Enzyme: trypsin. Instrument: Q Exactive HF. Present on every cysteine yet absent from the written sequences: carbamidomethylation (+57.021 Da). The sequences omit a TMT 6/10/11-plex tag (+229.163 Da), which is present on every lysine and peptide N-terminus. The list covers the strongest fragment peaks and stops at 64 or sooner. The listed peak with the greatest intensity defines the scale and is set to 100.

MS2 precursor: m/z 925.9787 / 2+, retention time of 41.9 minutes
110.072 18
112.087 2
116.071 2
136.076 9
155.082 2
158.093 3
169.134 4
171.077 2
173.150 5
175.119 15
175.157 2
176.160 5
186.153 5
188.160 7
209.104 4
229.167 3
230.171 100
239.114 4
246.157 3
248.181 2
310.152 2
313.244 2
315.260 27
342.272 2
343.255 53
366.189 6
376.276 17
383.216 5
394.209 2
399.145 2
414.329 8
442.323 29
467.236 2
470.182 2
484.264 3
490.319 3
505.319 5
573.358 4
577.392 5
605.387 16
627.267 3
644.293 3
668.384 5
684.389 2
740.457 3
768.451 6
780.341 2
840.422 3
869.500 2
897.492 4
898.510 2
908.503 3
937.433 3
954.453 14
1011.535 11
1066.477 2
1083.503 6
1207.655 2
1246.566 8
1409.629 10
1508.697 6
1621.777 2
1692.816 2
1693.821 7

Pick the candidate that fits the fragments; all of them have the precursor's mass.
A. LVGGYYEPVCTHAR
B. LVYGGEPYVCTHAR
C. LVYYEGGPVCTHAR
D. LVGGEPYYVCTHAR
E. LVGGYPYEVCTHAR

Choose C, LVYYEGGPVCTHAR. How many b and y ions match? 12 for A, 12 for B, 18 for C, 10 for D and 10 for E.

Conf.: 0.99
Fragment assignments: 110.072 (imm(H)), 112.087 (imm(R-NH3)), 136.076 (imm(Y)), 155.082 (GP internal), 158.093 (y1-NH3), 175.119 (y1), 209.104 (HA internal), 230.171 (whole tag), 239.114 (TH internal), 246.157 (y2), 310.152 (THA internal), 315.260 (a1), 343.255 (b1), 366.189 (y3-NH3), 383.216 (y3), 399.145 (CTH internal), 414.329 (a2), 442.323 (b2), 467.236 (y4-NH3), 470.182 (CTHA internal), 484.264 (y4), 577.392 (a3), 605.387 (b3), 627.267 (y5-NH3), 644.293 (y5), 740.457 (a4), 768.451 (b4), 840.422 (y7), 869.500 (a5), 897.492 (b5), 937.433 (y9-NH3), 954.453 (y9), 1011.535 (b7), 1066.477 (y10-NH3), 1083.503 (y10), 1207.655 (b9), 1246.566 (y11), 1409.629 (y12), 1508.697 (y13)